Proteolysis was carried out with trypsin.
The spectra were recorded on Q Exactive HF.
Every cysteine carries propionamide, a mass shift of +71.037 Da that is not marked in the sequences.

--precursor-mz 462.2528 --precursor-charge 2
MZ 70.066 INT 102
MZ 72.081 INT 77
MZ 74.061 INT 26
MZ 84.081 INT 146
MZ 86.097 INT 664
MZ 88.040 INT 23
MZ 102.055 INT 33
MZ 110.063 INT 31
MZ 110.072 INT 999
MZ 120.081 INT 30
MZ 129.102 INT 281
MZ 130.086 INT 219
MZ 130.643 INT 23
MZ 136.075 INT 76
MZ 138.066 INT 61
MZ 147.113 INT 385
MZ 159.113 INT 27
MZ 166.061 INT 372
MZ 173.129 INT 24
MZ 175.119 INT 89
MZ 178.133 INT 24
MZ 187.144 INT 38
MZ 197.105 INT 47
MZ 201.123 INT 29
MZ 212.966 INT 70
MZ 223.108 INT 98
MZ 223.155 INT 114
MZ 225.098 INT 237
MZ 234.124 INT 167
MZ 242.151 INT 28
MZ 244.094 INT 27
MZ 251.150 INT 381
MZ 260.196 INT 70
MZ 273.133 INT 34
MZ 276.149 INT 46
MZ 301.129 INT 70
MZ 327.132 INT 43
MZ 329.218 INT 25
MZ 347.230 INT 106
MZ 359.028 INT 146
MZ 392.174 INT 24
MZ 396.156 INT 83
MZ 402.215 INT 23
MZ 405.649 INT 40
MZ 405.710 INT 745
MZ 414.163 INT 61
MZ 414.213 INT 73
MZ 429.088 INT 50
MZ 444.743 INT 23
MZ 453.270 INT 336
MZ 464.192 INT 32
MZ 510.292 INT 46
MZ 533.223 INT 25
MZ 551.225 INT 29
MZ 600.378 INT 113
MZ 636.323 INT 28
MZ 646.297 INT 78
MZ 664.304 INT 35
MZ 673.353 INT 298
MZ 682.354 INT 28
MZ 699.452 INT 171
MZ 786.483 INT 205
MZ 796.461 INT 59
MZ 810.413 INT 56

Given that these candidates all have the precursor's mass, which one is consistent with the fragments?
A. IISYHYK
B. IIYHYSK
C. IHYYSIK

Option C, IHYYSIK.

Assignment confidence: confident, 99%
Matched peaks: 84.081 is K-17 immonium | 86.097 is L/I immonium | 110.072 is H immonium | 129.102 is y1-18 | 130.086 is y1-17 | 136.075 is Y immonium | 147.113 is y1 | 173.129 is internal SI-28 | 201.123 is internal SI | 223.155 is a2 | 251.150 is b2 | 260.196 is y2 | 273.133 is internal HY-28 | 301.129 is internal HY | 327.132 is internal YY | 329.218 is y3-18 | 347.230 is y3 | 396.156 is internal YYS-18 | 405.710 is y6^2 | 414.163 is internal YYS | 414.213 is b3 | 464.192 is internal HYY | 510.292 is y4 | 551.225 is internal HYYS | 646.297 is b5-18 | 664.304 is b5 | 673.353 is y5 | 810.413 is y6